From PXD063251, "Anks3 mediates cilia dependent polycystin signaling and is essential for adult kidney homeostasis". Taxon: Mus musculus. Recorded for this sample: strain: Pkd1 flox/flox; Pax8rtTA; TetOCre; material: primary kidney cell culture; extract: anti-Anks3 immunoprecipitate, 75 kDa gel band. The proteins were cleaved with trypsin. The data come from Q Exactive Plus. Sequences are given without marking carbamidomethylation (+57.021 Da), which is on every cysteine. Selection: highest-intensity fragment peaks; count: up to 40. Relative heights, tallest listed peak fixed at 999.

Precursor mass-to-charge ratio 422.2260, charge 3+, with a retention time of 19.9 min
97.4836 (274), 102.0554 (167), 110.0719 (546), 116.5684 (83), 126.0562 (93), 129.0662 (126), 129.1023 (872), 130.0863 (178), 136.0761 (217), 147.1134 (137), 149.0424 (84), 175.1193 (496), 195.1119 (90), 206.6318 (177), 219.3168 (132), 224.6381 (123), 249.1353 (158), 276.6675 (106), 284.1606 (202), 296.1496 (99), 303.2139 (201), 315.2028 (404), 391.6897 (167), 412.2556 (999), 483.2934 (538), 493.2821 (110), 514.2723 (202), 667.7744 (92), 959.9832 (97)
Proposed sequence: KHQVSSDAPPAK
Chance of being right: 0.90
Chemical formula: C54H89N17O18; Calculated mass: 1263.6571 Da; Matched intensity: 60%; Bonds covered: 4 of 11; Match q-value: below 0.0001
Annotated peaks: 412.2556 (y4) | 129.1023 (y1-H2O) | 110.0719 (imm H) | 483.2934 (y5) | 315.2028 (y3) | 130.0863 (y1-NH3) | 206.6318 (y4(2+)) | 391.6897 (b7(2+)) | 249.1353 (b2-NH3) | 147.1134 (y1) | 195.1119 (int(PP))